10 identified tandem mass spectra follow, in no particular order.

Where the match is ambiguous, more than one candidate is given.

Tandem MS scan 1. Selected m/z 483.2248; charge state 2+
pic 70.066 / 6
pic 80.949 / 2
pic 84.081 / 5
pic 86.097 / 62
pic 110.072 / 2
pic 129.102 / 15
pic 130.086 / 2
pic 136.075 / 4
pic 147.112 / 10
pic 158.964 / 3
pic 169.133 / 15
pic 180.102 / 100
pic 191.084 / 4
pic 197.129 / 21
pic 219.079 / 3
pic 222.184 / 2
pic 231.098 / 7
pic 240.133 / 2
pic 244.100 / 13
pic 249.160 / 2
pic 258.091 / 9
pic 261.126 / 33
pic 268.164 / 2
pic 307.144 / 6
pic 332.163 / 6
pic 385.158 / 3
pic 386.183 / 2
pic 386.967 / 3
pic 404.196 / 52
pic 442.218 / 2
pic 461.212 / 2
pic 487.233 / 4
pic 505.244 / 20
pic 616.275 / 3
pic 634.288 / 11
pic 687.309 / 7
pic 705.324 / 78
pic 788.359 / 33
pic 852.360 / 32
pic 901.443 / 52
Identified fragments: immonium P at 70.07 | immonium K-NH3 at 84.08 | immonium L/I at 86.10 | y1-H2O at 129.10 | y1-NH3 at 130.09 | y1 at 147.11 | int. M[Oxidation]A-CO at 191.08 | b2-CH4SO at 197.13 | int. M[Oxidation]A at 219.08 | int. ET at 231.10 | int. PC[Carbamidomethyl] at 258.09 | b2 at 261.13 | b3-CH4SO at 268.16 | y2 at 307.14 | b3 at 332.16 | y3-H2O at 386.18 | y3 at 404.20 | b4 at 461.21 | y4-H2O at 487.23 | y4 at 505.24 | y5-H2O at 616.28 | y5 at 634.29 | y6-H2O at 687.31 | y6 at 705.32 | y7-CH4SO at 788.36 | y7 at 852.36
Candidate sequences:
1) LM[Oxidation]AETPC[Carbamidomethyl]K: near certain, 99%

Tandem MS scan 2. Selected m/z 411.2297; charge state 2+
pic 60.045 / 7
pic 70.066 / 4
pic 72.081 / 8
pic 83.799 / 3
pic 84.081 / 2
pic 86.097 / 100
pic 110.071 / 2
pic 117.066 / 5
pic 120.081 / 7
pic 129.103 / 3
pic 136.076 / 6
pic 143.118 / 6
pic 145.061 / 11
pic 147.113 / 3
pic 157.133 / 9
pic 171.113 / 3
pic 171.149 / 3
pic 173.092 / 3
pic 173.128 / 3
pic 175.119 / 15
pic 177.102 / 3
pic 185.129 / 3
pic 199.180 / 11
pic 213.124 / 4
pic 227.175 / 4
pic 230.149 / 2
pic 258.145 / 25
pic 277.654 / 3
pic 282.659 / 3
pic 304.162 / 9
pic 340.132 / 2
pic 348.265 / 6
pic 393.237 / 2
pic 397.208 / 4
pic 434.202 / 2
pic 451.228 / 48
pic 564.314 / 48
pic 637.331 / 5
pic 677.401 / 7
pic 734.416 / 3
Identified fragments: a1 at 60.05 | immonium L/I at 86.10 | a2 at 117.07 | immonium F at 120.08 | int. GL-CO at 143.12 | b2 at 145.06 | int. GL at 171.11 | y1 at 175.12 | int. LL-CO at 199.18 | int. LL at 227.18 | a3 at 230.15 | b3 at 258.15 | y4^2 at 282.66 | y2 at 304.16 | y3-NH3 at 434.20 | y3 at 451.23 | y4 at 564.31 | y5 at 677.40 | y6 at 734.42
Candidate sequences:
1) SGLLFER: near certain, 99%

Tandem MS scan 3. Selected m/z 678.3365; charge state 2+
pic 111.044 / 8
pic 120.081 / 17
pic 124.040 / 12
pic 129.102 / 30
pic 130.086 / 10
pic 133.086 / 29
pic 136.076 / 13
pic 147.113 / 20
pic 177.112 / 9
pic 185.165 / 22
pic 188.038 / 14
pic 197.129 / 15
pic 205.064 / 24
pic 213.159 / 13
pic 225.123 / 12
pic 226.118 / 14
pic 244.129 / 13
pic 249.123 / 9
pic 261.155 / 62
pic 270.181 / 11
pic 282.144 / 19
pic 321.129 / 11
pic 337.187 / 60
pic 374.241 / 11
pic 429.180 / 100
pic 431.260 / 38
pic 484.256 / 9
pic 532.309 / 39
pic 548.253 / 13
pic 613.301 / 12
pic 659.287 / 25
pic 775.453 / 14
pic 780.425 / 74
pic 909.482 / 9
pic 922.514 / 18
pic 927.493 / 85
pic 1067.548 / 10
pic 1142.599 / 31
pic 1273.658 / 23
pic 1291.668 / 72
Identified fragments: immonium F at 120.08 | y1-H2O at 129.10 | y1-NH3 at 130.09 | y1 at 147.11 | a2 at 197.13 | int. GM[Oxidation] at 205.06 | b2 at 225.12 | y2-NH3 at 244.13 | int. FT at 249.12 | y2 at 261.16 | b3 at 282.14 | y3 at 374.24 | b4 at 429.18 | y4 at 431.26 | y5 at 532.31 | b6-CH4SO at 613.30 | b6-H2O at 659.29 | y7 at 780.43 | y8-H2O at 909.48 | y8 at 927.49 | y10-CH4SO at 1067.55
Candidate sequences:
1) [Gln->pyro-Glu]-QIGM[Oxidation]FTFTGLNK: near certain, 99%

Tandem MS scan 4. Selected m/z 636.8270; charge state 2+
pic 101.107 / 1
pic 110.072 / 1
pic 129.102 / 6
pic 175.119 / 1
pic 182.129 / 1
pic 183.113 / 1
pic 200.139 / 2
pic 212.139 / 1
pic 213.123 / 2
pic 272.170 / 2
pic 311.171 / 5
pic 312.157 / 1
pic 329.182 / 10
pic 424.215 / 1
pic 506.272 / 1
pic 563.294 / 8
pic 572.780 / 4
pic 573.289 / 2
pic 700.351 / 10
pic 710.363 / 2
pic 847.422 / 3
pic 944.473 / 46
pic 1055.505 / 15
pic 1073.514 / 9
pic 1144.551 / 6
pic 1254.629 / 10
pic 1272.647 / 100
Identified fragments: a1 at 101.11 | immonium H at 110.07 | y1 at 175.12 | b2-H2O at 182.13 | b2-NH3 at 183.11 | b2 at 200.14 | y2 at 272.17 | b3-H2O at 311.17 | b3-NH3 at 312.16 | b3 at 329.18 | y7^2 at 424.22 | y4 at 506.27 | y5 at 563.29 | y10^2 at 572.78 | y6 at 700.35 | b6 at 710.36 | y7 at 847.42 | y8 at 944.47 | y9-H2O at 1055.51 | y9 at 1073.51 | y10 at 1144.55 | precursor at 1272.65
Candidate sequences:
1) KAEPFHGSFPR: near certain, 99%

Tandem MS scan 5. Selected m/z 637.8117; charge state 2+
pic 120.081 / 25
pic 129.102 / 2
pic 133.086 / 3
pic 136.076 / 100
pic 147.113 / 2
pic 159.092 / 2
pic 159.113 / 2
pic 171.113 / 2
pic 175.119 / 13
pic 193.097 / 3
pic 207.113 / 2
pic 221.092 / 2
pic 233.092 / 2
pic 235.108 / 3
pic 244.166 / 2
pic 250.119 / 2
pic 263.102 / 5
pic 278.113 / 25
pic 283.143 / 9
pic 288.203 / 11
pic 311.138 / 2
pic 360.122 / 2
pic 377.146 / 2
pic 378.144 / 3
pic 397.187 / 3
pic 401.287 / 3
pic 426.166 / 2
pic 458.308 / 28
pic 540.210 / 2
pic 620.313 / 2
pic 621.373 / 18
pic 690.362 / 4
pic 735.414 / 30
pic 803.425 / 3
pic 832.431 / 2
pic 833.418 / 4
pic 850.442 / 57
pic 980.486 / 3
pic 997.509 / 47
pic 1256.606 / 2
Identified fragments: immonium F at 120.08 | immonium Y at 136.08 | int. GI at 171.11 | y1 at 175.12 | int. GY-CO at 193.10 | int. GY at 221.09 | int. FD-CO at 235.11 | a3 at 250.12 | int. FD at 263.10 | b3 at 278.11 | int. YF-CO at 283.14 | y2 at 288.20 | int. YF at 311.14 | int. FDN at 377.15 | y3 at 401.29 | int. YFD at 426.17 | y4 at 458.31 | b5 at 540.21 | y5 at 621.37 | y6 at 735.41 | y7-H2O at 832.43 | y7-NH3 at 833.42 | y7 at 850.44 | y8-NH3 at 980.49 | y8 at 997.51
Candidate sequences:
1) GGYFDNYGIIR: near certain, 99%

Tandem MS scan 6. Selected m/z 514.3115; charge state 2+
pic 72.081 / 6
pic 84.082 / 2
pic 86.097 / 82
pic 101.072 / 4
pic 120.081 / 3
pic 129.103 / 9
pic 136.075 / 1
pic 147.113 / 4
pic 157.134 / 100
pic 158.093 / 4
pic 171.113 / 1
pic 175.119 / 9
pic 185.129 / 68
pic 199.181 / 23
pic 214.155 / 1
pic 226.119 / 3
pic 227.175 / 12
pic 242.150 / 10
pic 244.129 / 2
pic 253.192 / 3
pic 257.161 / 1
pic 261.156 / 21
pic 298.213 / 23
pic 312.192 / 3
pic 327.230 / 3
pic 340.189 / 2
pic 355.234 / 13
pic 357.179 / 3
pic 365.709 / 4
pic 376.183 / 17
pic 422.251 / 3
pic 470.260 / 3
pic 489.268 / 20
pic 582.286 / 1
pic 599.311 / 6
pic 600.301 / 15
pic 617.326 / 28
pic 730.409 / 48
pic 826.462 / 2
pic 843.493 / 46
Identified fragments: immonium K-NH3 at 84.08 | immonium L/I at 86.10 | immonium Q at 101.07 | y1-H2O at 129.10 | y1 at 147.11 | a2 at 157.13 | b2 at 185.13 | int. II-CO at 199.18 | int. LQ-CO at 214.16 | int. II at 227.18 | int. LQ at 242.15 | y2-NH3 at 244.13 | y2 at 261.16 | b3 at 298.21 | int. ILQ at 355.23 | int. QID at 357.18 | y6^2 at 365.71 | y3 at 376.18 | y7^2 at 422.25 | int. LQID at 470.26 | y4 at 489.27 | y5-H2O at 599.31 | y5-NH3 at 600.30 | y5 at 617.33 | y6 at 730.41 | y7-NH3 at 826.46 | y7 at 843.49
Candidate sequences:
1) AIILQIDNK: near certain, 99%

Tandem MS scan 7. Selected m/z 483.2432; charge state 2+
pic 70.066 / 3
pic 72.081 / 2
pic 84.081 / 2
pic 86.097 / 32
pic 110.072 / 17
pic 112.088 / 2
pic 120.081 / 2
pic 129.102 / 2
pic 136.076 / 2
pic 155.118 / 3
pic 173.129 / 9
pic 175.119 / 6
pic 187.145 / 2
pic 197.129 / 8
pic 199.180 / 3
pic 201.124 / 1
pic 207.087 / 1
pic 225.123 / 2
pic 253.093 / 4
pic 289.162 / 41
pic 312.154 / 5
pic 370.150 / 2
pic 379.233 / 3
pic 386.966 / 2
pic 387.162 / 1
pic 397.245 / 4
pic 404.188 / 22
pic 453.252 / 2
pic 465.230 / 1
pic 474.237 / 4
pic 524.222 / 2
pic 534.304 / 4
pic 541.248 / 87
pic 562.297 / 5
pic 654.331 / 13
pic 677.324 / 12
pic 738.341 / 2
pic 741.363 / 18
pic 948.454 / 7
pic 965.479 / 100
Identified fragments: immonium L/I at 86.10 | immonium H at 110.07 | immonium R-NH3 at 112.09 | int. LS-CO at 173.13 | y1 at 175.12 | a2 at 197.13 | int. LS at 201.12 | b2 at 225.12 | int. HD at 253.09 | y2 at 289.16 | b3 at 312.15 | y3-NH3 at 387.16 | y3 at 404.19 | precursor-H2O^2 at 474.24 | y4-NH3 at 524.22 | a5 at 534.30 | y4 at 541.25 | b5 at 562.30 | y5 at 654.33 | b6 at 677.32 | y6 at 741.36 | precursor at 965.48
Candidate sequences:
1) [Gln->pyro-Glu]-QLSIHDNR: near certain, 99%

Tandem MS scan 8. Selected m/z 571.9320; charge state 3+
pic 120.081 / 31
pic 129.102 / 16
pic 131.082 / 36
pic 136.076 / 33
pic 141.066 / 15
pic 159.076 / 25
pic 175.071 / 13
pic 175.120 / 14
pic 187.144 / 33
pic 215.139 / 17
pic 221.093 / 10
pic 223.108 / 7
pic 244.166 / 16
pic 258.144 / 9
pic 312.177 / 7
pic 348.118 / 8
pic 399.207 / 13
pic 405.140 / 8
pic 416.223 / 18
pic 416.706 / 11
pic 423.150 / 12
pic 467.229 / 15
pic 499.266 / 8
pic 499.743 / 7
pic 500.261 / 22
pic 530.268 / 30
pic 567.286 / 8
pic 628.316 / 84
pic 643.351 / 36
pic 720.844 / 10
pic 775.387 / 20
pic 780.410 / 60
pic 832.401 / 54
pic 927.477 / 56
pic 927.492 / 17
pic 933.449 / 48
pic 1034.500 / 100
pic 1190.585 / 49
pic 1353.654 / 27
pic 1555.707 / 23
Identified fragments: immonium F at 120.08 | a2 at 131.08 | immonium Y at 136.08 | b2-H2O at 141.07 | b2 at 159.08 | y1 at 175.12 | int. YG at 221.09 | int. GVT at 258.14 | y2 at 312.18 | y3 at 399.21 | y8^2 at 416.71 | int. DSYG at 423.15 | y9^2 at 467.23 | y4 at 500.26 | y11^2 at 567.29 | y6 at 628.32 | y14^2 at 720.84 | y7 at 775.39 | y8 at 832.40 | y9 at 933.45 | y10 at 1034.50 | y12 at 1190.59 | y13 at 1353.65 | y15 at 1555.71
Candidate sequences:
1) GTDSYGVTTGFGATSHR: near certain, 99%

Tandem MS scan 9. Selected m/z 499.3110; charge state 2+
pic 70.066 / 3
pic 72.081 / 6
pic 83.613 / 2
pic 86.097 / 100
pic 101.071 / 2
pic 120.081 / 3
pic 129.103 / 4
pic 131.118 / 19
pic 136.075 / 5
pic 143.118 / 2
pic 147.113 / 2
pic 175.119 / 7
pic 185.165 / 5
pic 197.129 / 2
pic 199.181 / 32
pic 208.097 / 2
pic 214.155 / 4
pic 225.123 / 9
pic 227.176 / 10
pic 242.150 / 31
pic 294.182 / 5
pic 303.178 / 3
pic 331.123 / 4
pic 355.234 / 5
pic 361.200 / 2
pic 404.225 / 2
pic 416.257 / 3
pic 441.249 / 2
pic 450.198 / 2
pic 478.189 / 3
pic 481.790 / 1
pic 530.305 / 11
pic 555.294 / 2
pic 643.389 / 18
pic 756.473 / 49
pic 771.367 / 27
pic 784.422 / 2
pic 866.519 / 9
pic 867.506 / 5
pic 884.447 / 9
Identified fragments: immonium L/I at 86.10 | immonium Q at 101.07 | y1 at 175.12 | int. LL-CO at 199.18 | a2 at 214.16 | b2-NH3 at 225.12 | int. LL at 227.18 | b2 at 242.15 | y2 at 303.18 | b3 at 355.23 | y3 at 416.26 | y4 at 530.31 | y5 at 643.39 | y6 at 756.47 | y7-NH3 at 867.51
Candidate sequences:
1) LQLLNLQR: near certain, 99%

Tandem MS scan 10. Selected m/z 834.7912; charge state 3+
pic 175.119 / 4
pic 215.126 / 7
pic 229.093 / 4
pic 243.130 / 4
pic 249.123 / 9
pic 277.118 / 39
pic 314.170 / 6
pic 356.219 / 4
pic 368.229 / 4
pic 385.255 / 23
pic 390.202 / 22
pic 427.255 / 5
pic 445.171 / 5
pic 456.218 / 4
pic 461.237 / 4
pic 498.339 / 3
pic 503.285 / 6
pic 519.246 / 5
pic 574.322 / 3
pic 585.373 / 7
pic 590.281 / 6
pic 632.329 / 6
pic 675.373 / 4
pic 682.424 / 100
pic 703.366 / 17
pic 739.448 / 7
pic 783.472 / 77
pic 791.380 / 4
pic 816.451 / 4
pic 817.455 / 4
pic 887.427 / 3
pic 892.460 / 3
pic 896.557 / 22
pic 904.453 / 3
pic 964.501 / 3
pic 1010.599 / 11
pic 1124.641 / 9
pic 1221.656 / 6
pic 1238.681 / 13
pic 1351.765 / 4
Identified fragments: y1 at 175.12 | int. NN at 229.09 | a2 at 249.12 | b2 at 277.12 | int. LEA at 314.17 | int. EIL at 356.22 | y3-NH3 at 368.23 | y3 at 385.26 | b3 at 390.20 | int. ILEA at 427.26 | int. LNNN at 456.22 | y4 at 498.34 | b4 at 503.29 | y5 at 585.37 | b5 at 632.33 | a6 at 675.37 | y6 at 682.42 | b6 at 703.37 | y7 at 783.47 | b7 at 816.45 | b7 iso1 at 817.46 | y8 at 896.56 | y9 at 1010.60 | y10 at 1124.64 | y11-NH3 at 1221.66 | y11 at 1238.68 | y12 at 1351.77
Candidate sequences:
1) FEILEAITSFLNNNITPSLPLR: near certain, 99%

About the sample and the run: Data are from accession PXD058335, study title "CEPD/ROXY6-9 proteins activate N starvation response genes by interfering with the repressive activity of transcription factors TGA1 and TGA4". The origin of the sample is Arabidopsis thaliana. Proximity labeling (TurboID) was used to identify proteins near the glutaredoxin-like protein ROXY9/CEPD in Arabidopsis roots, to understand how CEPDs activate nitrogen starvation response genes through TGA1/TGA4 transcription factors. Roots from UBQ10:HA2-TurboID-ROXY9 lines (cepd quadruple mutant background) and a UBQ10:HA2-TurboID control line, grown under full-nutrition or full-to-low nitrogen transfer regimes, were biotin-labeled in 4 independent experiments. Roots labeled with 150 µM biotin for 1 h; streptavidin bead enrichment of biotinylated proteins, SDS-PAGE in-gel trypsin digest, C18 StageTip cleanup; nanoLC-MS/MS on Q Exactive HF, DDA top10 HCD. Digestion was done with trypsin. Instrument = Q Exactive HF. The peak lists were processed by MaxQuant, which moves fragments of known charge to their 1+ m/z.